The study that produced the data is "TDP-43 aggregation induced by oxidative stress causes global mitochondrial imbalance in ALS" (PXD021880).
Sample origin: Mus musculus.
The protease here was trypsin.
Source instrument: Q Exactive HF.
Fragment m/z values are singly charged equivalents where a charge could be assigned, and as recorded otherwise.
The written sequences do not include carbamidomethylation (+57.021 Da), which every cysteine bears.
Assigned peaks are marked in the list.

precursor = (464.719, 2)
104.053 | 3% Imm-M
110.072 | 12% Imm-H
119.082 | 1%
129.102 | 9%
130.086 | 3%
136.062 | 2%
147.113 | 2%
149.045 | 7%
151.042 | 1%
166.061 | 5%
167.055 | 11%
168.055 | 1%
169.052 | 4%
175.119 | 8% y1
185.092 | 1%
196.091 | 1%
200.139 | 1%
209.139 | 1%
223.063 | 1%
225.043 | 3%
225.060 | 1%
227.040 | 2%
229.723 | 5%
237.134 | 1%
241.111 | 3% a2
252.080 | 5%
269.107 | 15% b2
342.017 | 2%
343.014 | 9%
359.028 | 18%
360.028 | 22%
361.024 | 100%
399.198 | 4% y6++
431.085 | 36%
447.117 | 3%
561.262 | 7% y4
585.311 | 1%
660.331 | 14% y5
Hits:
1. MHVEQER, 99%
Mods: none
Chemical formula: C37H61N13O13S
Measured neutral mass: 927.423 Da